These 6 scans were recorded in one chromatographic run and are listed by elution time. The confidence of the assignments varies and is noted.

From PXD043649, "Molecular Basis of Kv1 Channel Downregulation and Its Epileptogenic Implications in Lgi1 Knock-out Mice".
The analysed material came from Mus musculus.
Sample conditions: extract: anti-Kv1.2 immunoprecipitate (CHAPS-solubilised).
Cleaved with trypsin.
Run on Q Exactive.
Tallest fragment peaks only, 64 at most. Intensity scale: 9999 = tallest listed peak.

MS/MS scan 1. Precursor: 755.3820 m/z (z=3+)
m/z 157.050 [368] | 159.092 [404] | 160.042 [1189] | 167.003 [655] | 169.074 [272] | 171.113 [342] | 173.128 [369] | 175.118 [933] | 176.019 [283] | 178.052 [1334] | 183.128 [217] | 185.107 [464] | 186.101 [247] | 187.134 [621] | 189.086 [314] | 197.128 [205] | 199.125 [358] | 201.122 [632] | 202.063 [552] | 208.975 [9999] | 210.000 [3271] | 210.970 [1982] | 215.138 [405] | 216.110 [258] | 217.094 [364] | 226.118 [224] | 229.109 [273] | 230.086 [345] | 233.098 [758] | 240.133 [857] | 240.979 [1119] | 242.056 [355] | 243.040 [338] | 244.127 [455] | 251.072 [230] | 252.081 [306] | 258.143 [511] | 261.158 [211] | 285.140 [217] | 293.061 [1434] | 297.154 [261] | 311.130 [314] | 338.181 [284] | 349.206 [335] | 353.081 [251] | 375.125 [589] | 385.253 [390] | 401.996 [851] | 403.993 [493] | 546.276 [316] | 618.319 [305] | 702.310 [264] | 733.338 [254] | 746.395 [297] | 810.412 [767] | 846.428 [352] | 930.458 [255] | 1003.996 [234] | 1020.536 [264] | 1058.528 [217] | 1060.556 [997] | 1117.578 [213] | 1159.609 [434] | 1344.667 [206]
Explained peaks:
* 240.133 = b3-H2O+
* 258.143 = b3+
* 349.206 = y3+
* 930.458 = y16++
* 1003.996 = y17++
First choice: GSLFAC[+57.0215]SVVH[+57.0215]EGLHNHLTTK - 0.15 or GSLFAC[+57.0215]SVVHE[+57.0215]GLHNHLTTK - 0.10 or GSLFAC[+57.0215]SVVHEGLH[+57.0215]NHLTTK - 0.05 or GSLFAC[+57.0215]SVVHEGLHNH[+57.0215]LTTK - 0.05

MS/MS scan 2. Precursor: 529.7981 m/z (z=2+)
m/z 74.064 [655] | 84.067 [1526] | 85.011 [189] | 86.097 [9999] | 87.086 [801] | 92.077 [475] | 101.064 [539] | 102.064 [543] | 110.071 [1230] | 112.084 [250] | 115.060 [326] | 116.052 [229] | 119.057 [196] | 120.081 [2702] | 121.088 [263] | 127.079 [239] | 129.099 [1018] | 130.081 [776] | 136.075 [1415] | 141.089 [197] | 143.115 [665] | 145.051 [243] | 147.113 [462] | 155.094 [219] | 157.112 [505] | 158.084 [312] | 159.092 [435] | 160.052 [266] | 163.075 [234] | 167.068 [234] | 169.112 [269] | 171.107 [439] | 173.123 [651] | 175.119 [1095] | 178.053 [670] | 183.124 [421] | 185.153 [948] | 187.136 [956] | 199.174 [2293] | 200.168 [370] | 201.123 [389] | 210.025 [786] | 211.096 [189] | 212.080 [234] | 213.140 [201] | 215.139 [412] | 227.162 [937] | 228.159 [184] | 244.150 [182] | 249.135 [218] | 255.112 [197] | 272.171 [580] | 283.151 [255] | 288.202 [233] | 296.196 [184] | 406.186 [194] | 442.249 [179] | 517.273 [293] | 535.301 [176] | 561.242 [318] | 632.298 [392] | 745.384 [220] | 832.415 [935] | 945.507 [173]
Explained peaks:
* 86.097 = L/I immonium
* 175.119 = y1+
* 288.202 = y2+
* 296.196 = b3-H2O+
* 517.273 = y4+
* 632.298 = y5+
* 745.384 = y6+
* 832.415 = y7+
* 945.507 = y8+
First choice: ILSIDS[+27.9949]NLR - 0.75

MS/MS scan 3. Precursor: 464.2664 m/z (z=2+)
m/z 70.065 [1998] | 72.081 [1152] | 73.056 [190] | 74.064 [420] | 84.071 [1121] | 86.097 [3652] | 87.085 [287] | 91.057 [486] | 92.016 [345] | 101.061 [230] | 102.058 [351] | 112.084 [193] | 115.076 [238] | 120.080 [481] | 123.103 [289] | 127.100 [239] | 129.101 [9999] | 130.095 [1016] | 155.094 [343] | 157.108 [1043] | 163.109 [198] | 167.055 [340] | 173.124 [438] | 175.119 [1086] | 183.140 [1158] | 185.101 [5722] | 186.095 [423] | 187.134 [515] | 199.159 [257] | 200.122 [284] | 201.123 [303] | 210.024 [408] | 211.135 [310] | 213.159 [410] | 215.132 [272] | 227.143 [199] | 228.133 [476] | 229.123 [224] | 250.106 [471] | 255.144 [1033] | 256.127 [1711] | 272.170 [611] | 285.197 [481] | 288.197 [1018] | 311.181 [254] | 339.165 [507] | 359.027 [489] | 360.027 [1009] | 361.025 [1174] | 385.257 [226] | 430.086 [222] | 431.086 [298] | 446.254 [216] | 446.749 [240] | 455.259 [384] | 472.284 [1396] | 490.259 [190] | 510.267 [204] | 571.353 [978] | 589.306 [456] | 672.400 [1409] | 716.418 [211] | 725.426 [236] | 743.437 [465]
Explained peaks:
* 70.065 = P immonium
* 72.081 = V immonium
* 86.097 = L/I immonium
* 157.108 = y1-H2O+
* 175.119 = y1+
* 228.133 = b2+
* 255.144 = y2-NH3+
* 272.170 = y2+
* 385.257 = y3+
* 455.259 = parent-H2O++
* 472.284 = y4+
First choice: [+57.0215]-AVVESLPR - 0.65

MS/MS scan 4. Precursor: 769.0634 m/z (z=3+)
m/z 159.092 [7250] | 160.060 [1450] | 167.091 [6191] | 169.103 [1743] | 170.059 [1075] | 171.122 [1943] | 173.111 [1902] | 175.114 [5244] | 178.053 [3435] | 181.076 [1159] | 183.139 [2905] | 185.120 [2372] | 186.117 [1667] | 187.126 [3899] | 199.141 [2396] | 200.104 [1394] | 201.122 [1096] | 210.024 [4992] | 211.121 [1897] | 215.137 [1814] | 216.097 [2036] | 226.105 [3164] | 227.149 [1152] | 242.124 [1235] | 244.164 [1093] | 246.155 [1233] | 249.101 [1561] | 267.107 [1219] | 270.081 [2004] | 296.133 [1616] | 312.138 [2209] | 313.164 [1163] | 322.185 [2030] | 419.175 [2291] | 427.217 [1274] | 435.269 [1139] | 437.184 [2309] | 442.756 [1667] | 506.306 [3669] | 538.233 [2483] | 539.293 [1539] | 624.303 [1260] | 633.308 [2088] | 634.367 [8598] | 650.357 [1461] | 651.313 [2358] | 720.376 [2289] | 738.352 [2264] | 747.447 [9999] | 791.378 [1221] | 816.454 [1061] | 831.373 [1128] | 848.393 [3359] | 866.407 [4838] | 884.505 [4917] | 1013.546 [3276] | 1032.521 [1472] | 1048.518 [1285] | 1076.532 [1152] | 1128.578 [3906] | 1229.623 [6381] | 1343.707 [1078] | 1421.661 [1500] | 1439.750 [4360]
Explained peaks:
* 201.122 = int LS
* 215.137 = int TL
* 216.097 = int SQ
* 267.107 = int EH
* 322.185 = y2+
* 419.175 = b3-H2O+
* 427.217 = int PLTD
* 435.269 = y3+
* 437.184 = b3+
* 442.756 = y7++
* 506.306 = y4+
* 538.233 = b4+
* 633.308 = b5-H2O+
* 634.367 = y5+
* 651.313 = b5+
* 720.376 = y12++
* 738.352 = b6+
* 747.447 = y6+
* 848.393 = b7-H2O+
* 866.407 = b7+
* 884.505 = y7+
* 1013.546 = y8+
* 1076.532 = b9+
* 1128.578 = y9+
* 1229.623 = y10+
* 1421.661 = b12+
* 1439.750 = y12+
First choice: [+57.0215]-NQHTLSQPLTDEHLQALFR - 0.45 or NQH[+57.0215]TLSQPLTDEHLQALFR - 0.30

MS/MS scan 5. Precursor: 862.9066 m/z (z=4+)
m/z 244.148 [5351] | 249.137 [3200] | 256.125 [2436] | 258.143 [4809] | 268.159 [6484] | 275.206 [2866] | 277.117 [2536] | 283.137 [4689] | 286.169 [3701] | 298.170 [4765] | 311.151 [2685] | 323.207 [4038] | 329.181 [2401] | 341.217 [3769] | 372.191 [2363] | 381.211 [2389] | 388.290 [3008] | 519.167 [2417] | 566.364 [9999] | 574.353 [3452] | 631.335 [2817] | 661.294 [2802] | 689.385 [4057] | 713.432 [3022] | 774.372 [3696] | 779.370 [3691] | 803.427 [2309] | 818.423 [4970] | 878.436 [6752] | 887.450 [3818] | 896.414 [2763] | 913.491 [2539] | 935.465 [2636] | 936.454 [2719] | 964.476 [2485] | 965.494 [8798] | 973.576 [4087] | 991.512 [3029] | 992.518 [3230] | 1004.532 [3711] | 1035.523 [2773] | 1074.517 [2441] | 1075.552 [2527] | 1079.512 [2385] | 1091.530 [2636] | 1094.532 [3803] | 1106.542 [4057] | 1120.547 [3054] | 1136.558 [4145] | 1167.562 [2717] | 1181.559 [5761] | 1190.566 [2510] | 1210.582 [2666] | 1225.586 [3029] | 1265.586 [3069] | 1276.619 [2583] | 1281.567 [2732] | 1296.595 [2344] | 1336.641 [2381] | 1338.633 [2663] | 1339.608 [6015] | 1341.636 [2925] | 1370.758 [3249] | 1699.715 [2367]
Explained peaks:
* 275.206 = y2+
* 388.290 = y3+
* 574.353 = y5+
* 689.385 = y6+
* 818.423 = y7+
* 965.494 = y8+
* 1094.532 = y9+
* 1181.559 = y10+
* 1296.595 = y11+
* 1699.715 = y15+
First choice: VPTISITSFHSQSSYISSDNDSEFEDADIKK as its M+1 isotope - 0.75 or VPTISITSFHSQ[+0.9840]SSYISSDNDSEFEDADIKK - 0.05

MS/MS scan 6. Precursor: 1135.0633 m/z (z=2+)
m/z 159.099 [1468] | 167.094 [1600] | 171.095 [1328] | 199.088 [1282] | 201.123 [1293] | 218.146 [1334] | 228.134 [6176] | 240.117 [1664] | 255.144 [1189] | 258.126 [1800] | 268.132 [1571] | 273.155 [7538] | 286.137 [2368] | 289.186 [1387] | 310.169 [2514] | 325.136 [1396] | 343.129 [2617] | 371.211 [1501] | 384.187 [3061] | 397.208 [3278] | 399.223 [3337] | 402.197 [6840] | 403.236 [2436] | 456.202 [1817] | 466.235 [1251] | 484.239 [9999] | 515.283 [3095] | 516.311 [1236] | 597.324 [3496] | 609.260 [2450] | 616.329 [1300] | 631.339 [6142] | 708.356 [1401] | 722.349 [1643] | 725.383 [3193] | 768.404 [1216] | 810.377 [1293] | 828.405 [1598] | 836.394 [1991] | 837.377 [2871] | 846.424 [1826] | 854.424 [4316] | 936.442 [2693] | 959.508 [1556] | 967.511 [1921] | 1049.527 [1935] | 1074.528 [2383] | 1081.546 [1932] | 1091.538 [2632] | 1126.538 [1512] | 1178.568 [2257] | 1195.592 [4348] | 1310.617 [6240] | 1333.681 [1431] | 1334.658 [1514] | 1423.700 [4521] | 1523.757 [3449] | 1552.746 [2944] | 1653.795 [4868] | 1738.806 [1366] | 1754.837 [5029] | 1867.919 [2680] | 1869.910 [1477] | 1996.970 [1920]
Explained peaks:
* 201.123 = int IS
* 228.134 = int NI
* 255.144 = b2-H2O+
* 273.155 = b2+
* 384.187 = b3-H2O+
* 397.208 = y3+
* 402.197 = b3+
* 484.239 = y4+
* 515.283 = b4+
* 597.324 = y5+
* 616.329 = b5+
* 708.356 = b12++
* 725.383 = y6+
* 828.405 = b7-H2O+
* 846.424 = b7+
* 854.424 = y7+
* 959.508 = b8+
* 967.511 = y8+
* 1074.528 = b9+
* 1081.546 = y9+
* 1126.538 = parent-NH3++
* 1178.568 = y10-NH3+
* 1195.592 = y10+
* 1310.617 = y11+
* 1423.700 = y12+
* 1552.746 = y13+
* 1653.795 = y14+
* 1754.837 = y15+
* 1867.919 = y16+
* 1996.970 = y17+
First choice: [+57.0215]-SKELTTEIDNNIEQISSYK - 0.65 or SK[+57.0215]ELTTEIDNNIEQISSYK - 0.10